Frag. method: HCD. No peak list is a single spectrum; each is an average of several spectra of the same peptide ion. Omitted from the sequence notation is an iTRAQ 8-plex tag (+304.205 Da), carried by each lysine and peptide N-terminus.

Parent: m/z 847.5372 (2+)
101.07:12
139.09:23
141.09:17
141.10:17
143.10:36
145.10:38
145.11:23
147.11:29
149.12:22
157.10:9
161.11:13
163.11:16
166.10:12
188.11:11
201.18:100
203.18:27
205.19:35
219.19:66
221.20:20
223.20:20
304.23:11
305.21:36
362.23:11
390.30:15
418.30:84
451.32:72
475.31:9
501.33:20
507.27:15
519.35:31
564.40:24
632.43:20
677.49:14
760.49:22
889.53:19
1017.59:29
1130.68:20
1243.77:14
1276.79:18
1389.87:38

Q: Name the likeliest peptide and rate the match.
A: LTLQEQLLK
Confidence: 0.99

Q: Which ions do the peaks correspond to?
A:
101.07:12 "imm. Q"
139.09:23 "?"
141.09:17 "?"
141.10:17 "?"
143.10:36 "?"
145.10:38 "?"
145.11:23 "?"
147.11:29 "?"
149.12:22 "?"
157.10:9 "?"
161.11:13 "?"
163.11:16 "?"
166.10:12 "?"
188.11:11 "?"
201.18:100 "?"
203.18:27 "?"
205.19:35 "?"
219.19:66 "?"
221.20:20 "?"
223.20:20 "?"
304.23:11 "?"
305.21:36 "intact tag"
362.23:11 "?"
390.30:15 "a1"
418.30:84 "b1"
451.32:72 "y1"
475.31:9 "?"
501.33:20 "b2-H2O"
507.27:15 "?"
519.35:31 "b2"
564.40:24 "y2"
632.43:20 "b3"
677.49:14 "y3"
760.49:22 "b4"
889.53:19 "b5"
1017.59:29 "b6"
1130.68:20 "b7"
1243.77:14 "b8"
1276.79:18 "y8"
1389.87:38 "?"

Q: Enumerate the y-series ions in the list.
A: y1, y2, y3 and y8.

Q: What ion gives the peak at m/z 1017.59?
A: mz=1017.59; ion=b6; description=the first 6 residues (LTLQEQ), charge 1+

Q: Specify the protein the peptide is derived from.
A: Uncharacterized protein YaiL (yaiL, P51024), residues 4 to 12.